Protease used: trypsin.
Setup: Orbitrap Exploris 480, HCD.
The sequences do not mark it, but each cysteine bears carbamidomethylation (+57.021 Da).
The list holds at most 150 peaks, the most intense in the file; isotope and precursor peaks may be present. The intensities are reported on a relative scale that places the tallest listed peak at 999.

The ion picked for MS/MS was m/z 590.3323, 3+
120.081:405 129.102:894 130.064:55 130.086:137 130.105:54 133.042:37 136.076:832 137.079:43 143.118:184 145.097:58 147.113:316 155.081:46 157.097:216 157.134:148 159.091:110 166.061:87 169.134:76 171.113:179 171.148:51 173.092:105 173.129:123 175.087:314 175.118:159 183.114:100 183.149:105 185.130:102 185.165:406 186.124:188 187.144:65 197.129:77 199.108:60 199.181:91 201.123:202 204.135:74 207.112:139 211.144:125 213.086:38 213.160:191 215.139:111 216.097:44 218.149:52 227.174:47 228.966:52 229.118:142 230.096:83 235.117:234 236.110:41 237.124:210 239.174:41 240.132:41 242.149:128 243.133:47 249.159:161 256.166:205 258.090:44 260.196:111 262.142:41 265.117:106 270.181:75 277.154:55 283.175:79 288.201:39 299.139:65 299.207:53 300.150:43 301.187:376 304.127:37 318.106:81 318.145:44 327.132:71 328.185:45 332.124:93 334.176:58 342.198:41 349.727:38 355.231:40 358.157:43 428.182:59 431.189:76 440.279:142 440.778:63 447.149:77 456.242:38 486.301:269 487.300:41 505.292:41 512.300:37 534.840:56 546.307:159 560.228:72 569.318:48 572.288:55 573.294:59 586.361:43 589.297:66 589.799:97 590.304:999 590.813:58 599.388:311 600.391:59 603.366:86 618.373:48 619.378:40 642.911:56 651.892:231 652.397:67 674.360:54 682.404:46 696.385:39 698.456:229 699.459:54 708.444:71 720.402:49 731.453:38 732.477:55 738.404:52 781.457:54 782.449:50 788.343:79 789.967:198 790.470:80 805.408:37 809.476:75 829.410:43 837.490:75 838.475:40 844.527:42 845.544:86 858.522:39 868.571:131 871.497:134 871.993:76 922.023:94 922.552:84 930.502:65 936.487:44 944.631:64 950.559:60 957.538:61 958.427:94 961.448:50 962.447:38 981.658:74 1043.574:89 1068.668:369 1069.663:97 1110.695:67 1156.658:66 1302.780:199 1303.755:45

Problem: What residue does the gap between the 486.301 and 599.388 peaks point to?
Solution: Observed 113.087, residue mass 113.084, matched to leucine or isoleucine (L/I).

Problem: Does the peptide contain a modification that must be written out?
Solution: Yes. Modification entry: oxidation on W3.

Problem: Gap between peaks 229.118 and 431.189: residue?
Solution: The two peaks differ by 202.071; this matches tryptophan (W) with oxidation, residue mass 202.074.

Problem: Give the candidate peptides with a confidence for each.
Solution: LDW[+15.9949]EVELGIVIGKPGK
Probability correct: 90%

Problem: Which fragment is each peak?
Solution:
- 129.10: y1-H2O
- 130.09: y1-NH3
- 130.11: y1-H2O M+1
- 147.11: y1
- 159.09: W immonium
- 186.12: y2-H2O
- 201.12: a2
- 204.14: y2
- 229.12: b2
- 283.18: y3-H2O
- 301.19: y3
- 349.73: y7++
- 431.19: b3
- 486.30: y5
- 487.30: y5 M+1
- 560.23: b4
- 599.39: y6
- 600.39: y6 M+1
- 698.46: y7
- 699.46: y7 M+1
- 788.34: b6
- 868.57: y9
- 981.66: y10
- 1110.70: y11

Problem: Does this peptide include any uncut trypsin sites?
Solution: No missed cleavages.

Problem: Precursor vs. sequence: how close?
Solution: The expected m/z is 590.3330, making the error -1.1 ppm.

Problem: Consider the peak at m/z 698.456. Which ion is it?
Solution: Peak m/z 698.456 -> y7: the last 7 residues (VIGKPGK), charge 1+.